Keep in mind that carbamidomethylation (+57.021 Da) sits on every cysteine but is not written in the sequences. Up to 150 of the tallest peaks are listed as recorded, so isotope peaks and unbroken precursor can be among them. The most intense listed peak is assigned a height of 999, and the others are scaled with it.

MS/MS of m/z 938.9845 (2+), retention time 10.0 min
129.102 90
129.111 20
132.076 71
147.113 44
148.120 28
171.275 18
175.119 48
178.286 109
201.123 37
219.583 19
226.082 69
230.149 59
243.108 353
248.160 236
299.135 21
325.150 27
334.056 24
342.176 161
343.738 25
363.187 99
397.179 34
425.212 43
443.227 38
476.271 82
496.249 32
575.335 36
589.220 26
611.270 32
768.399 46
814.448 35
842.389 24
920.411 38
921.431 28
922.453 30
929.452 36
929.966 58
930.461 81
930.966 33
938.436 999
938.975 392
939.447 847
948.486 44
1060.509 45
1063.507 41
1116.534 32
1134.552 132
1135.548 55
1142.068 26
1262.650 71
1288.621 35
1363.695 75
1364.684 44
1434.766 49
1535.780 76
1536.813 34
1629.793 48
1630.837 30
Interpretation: NQVTATKADGSTQVIDTK
How sure: high
Runners-up: none
Modified residues: none | Formula: C77H133N23O31 | Monoisotopic mass: 1875.9538 Da | Precursor error: +0.4 ppm | Explained intensity: 50% | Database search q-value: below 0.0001 | Observed mass: 1875.954 Da | Order taken from the database: N1-Q2, G10-Q13
Fragment ions:
- y1+ +K, 147.11
- y2+ +T, 248.16
- y3+ +D, 363.19
- y4+ +I, 476.27
- y5+ +V, 575.34
- y9+, 948.49
- y10+ +D, 1063.51
- y11+ +A, 1134.55
- y12+ +K, 1262.65
- y13+ +T, 1363.70
- y14+ +A, 1434.77
- y15+ +T, 1535.78
- y15++, 768.40
- b2+ +NQ, 243.11
- b3+ +V, 342.18
- b4+ +T, 443.23
- b8+, 814.45
- b9+ +D, 929.45
- b16+, 1629.79
- y1-H2O+, 129.10
- y2-H2O+, 230.15
- y11-H2O+, 1116.53
- b2-NH3+, 226.08
- b3-NH3+, 325.15
- b4-H2O+, 425.21
- b5-H2O+, 496.25
- p-H2O++, 929.97
- p-NH3++, 930.46
- p++, 938.98
- int VT, 201.12
- p-NH3++ M+1, 930.97
- y11+ M+1, 1135.55

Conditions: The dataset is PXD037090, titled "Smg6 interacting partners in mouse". Organism(s): Mus musculus. Sample conditions: material: chromatoid body from testis; genotype: control (Smg6 floxed, Ngn3-Cre negative); extract: DDX4 immunoprecipitation (chromatoid body isolation). Digestion enzyme: trypsin. The measurements used LTQ Orbitrap Elite as the mass spectrometer and HCD for fragmentation.